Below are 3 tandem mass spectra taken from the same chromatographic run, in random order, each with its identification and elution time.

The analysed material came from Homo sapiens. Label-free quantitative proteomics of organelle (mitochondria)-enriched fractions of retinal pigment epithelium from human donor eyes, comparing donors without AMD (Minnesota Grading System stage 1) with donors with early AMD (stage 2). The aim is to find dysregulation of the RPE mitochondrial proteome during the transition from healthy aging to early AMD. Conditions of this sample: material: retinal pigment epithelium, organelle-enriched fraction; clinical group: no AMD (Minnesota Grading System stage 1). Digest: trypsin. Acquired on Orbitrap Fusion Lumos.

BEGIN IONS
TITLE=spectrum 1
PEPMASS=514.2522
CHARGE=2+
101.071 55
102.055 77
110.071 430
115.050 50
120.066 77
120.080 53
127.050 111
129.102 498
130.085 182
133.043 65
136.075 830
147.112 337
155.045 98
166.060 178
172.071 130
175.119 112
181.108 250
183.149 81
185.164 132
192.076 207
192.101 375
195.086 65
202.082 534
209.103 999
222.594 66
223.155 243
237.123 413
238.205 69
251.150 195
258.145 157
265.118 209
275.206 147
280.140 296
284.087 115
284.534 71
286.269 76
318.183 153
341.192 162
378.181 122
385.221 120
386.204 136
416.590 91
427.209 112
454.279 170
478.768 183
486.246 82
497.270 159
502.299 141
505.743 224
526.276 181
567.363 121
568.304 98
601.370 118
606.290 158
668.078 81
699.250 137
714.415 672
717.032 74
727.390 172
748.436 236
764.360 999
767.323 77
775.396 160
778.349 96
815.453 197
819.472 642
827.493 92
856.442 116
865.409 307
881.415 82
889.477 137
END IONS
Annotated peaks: y1 147.112; y3 341.192; y4 454.279; y5 567.363; y6 727.390; y7 856.442; b2 172.071; y1-H2O 129.102; y1-NH3 130.085; b2-NH3 155.045; b3-NH3 284.087; precursor-NH3(2+) 505.743; imm(E) 102.055; imm(H) 110.071; imm(C(cam)) 133.043
Proposed sequence: GNEC[+57.0215]LLGHK
Estimated probability: 99%
Next best: -
tR = 24.2 min

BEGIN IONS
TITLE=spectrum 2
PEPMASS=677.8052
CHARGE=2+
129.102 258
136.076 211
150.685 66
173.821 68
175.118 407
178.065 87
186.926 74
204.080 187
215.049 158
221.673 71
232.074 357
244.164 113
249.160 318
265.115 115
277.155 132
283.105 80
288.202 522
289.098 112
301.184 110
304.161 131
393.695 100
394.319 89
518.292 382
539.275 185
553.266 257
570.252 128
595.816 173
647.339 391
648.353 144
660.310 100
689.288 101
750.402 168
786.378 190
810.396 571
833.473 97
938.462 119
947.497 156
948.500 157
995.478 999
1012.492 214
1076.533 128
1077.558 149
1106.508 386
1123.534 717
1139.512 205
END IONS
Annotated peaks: y1 175.118; y2 304.161; y4 518.292; y5 647.339; y6 810.396; y7 938.462; y8 995.478; y9 1123.534; b2 232.074; y9-NH3 1106.508; y9-H2O(2+) 553.266; a2 204.080; int C[+57.0215]Q 289.098; imm(Y) 136.076
Proposed sequence: AC[+57.0215]QGQYETIER
Estimated probability: 99%
Next best: -
tR = 25.9 min

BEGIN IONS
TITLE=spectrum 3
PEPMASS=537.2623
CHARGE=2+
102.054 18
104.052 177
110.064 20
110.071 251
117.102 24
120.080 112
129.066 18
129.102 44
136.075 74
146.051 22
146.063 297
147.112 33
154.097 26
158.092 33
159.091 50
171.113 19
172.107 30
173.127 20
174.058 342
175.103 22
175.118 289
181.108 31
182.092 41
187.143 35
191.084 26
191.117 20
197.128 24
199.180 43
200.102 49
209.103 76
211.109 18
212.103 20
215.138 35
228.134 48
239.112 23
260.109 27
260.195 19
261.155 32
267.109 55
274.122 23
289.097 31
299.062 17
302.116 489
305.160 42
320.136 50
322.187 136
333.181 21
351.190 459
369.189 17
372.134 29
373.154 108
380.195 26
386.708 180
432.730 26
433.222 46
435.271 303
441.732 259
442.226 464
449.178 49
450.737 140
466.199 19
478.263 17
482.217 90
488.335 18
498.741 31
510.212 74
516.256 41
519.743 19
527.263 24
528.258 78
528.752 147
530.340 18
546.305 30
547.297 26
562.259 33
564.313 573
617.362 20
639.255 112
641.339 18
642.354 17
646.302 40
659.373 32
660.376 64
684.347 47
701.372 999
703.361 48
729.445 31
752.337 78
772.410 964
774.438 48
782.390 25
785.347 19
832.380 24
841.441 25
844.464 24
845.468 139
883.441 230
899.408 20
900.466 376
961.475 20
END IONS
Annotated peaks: y1 175.118; y2 322.187; y3 435.271; y4 564.313; y5 701.372; y5(2+) 351.190; y6 772.410; y6(2+) 386.708; y7 900.466; y7(2+) 450.737; b1 174.058; b2 302.116; b3 373.154; b4 510.212; b5 639.255; b6 752.337; b7 899.408; y1-NH3 158.092; y2-NH3 305.160; y4-H2O 546.305; y5-NH3 684.347; y7-NH3 883.441; y7-H2O(2+) 441.732; y7-NH3(2+) 442.226; a1 146.063; a2 274.122; a4 482.217; precursor-H2O(2+) 528.258; precursor-NH3(2+) 528.752; int QA-CO 172.107; int AH-CO 181.108; int QA 200.102; int AH 209.103; int HE-CO 239.112; int HE 267.109; int HEL 380.195; int HELF 527.263; imm(E) 102.054; imm(M) 104.052; imm(H) 110.071; imm(F) 120.080
Proposed sequence: [+42.0106]-MQAHELFR
Estimated probability: 99%
Next best: -
tR = 61.0 min